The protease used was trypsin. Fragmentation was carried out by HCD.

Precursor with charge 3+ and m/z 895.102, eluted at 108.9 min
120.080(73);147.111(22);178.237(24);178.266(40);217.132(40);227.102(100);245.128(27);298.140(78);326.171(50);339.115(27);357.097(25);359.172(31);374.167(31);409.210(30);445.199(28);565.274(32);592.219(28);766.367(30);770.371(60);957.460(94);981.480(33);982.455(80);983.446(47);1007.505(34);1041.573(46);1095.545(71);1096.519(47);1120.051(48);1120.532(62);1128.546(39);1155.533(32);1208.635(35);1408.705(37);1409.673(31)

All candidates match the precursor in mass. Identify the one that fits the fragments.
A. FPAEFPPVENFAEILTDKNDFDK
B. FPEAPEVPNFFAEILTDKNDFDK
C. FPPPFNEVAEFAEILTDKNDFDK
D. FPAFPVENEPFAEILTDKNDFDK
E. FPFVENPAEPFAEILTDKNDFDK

B fits best. Matched b and y ions per candidate: 10 for A, 14 for B, 9 for C, 9 for D and 9 for E.

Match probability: 99%
Fragment annotation: 227.102 int. PE; 957.460 y16^2; 982.455 y8; 298.140 int. PEA; 120.080 immonium F; 1095.545 y9; 770.371 b7; 326.171 int. PEV; 1120.051 y19^2; 217.132 a2; 1128.546 b10; 1408.705 y12; 1208.635 y10; 981.480 b9; 359.172 int. PNF; 374.167 b3; 766.367 y6; 409.210 y3; 245.128 b2; 147.111 y1